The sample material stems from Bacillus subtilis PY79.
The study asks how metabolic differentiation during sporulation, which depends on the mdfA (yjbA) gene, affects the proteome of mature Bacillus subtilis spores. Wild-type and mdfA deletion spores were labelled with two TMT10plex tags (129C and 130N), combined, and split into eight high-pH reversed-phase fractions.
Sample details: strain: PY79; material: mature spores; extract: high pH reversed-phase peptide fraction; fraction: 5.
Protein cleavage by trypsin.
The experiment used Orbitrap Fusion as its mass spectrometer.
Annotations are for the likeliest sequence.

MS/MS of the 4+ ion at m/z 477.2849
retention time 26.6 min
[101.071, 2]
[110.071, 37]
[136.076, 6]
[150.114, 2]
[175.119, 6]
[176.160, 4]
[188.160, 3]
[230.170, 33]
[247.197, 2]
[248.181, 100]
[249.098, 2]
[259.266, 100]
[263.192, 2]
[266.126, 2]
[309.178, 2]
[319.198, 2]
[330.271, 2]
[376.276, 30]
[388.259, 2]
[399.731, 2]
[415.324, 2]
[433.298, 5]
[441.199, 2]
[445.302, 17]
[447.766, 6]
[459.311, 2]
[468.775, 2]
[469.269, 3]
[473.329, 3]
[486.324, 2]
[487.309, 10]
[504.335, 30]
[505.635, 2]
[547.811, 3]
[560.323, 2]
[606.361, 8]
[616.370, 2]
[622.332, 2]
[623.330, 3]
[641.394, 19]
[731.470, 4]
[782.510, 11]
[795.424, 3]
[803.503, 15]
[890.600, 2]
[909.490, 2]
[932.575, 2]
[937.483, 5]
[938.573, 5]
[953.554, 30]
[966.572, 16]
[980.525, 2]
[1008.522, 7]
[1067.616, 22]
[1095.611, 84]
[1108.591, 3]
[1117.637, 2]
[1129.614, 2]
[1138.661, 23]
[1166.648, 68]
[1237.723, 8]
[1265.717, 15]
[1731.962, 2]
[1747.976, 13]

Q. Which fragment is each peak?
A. 376.276 is y1 +K(tmt), 504.335 is y2 +Q, 641.394 is y3 +H, 803.503 is b3 +(tmt)-SK(tmt)E, 966.572 is b4 +Y, 1095.611 is b5 +E, 1166.648 is b6 +A, 1265.717 is b7 +V, 486.324 is y2-H2O, 487.309 is y2-NH3, 938.573 is a4, 1067.616 is a5, 1138.661 is a6, 1237.723 is a7, 953.554 is p++, 266.126 is HQ internal, 101.071 is imm(Q), 110.071 is imm(H), 136.076 is imm(Y), 230.170 is tag ion

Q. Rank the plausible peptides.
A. (tmt)-SK(tmt)EYEAVHQK(tmt)
Match probability: 90%

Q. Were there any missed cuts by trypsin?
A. Yes, 1; the enzyme did not cut after K2.

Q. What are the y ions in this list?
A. y1, y2 and y3.

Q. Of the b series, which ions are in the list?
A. b3, b4, b5, b6 and b7.